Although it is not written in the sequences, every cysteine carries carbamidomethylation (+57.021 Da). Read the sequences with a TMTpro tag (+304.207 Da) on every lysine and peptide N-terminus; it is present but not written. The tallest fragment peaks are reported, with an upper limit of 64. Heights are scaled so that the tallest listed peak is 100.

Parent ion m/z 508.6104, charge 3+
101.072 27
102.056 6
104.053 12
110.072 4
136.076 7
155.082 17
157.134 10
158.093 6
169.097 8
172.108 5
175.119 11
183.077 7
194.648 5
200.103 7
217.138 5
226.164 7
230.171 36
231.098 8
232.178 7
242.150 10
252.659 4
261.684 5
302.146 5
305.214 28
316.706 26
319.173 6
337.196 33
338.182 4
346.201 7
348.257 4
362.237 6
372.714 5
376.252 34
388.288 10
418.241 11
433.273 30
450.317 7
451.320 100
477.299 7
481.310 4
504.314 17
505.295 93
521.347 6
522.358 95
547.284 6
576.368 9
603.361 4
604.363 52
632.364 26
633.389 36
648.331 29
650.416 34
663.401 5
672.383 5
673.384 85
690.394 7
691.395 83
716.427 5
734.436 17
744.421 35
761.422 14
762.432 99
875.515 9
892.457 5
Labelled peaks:
mz,ion
101.072,immonium Q
102.056,immonium E
104.053,immonium M
158.093,y1-NH3
175.119,y1
302.146,y3-NH3
305.214,whole tag
319.173,y3
418.241,y4
433.273,b1
504.314,b2
547.284,y5
632.364,b3
648.331,y6
761.422,y7
892.457,y8
Likeliest peptide: QAQMITEVSGR (prob. 99%)
Mods: only the fixed ones | Elemental formula: C57[13C]7H111N17[15N]2O21S | Intensity explained: 18% | Backbone bonds with an ion: 9 of 10 | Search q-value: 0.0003 | Precursor neutral mass: 1522.809 Da | Residues the ladder does not order: S9-G10
Probable co-eluting peptide: AEVSAIQAK, 3+, precursor 508.98. Ions: y1 451.320, b2 505.295, y2 522.358, b3 604.363, y3 650.416, b4 691.395, b5 762.432, b6 875.515

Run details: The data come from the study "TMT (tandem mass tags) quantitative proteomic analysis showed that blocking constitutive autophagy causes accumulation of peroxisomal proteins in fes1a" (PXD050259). Taxon: Arabidopsis thaliana. Recorded for this sample: material: seedlings; medium: MS solid medium. Proteins were subjected to digestion with trypsin. Fragmentation by HCD; spectra measured on Q Exactive HF.